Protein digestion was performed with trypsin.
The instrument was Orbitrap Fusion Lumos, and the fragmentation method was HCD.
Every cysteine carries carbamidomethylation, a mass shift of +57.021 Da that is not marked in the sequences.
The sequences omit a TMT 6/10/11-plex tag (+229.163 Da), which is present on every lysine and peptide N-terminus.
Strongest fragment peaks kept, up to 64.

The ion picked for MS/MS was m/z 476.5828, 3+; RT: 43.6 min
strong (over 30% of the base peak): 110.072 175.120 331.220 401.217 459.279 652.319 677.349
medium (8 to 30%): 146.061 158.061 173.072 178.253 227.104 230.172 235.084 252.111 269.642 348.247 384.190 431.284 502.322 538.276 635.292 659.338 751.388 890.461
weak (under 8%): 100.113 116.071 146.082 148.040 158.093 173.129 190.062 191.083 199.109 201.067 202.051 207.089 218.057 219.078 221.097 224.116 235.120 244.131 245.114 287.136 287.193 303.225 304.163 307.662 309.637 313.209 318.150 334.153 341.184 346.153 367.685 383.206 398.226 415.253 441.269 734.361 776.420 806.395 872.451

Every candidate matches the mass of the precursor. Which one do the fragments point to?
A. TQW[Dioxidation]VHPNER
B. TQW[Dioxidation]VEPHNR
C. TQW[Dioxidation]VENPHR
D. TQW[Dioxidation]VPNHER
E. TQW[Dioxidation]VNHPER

E

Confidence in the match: high, 90%
Annotated peaks:
y3+	401.217
b2+	459.279
imm. H	110.072
b3+	677.349
y1+	175.120
b1+	331.220
y5+	652.319
y4+	538.276
y3-NH3+	384.190
b3-H2O+	659.338
cleaved tag	230.172
internal NH	252.111
internal PE	227.104
a2+	431.284
y6+	751.388
y5-NH3+	635.292
b5+	890.461
y4++	269.642
y2+	304.163
b2-H2O+	441.269
b4+	776.420
b5-H2O+	872.451
a1+	303.225
internal HP	235.120
y5-NH3++	318.150
y2-NH3+	287.136
internal PE-CO	199.109
y3-H2O+	383.206
y6-NH3+	734.361
y6-NH3++	367.685
y1-NH3+	158.093
internal NH-CO	224.116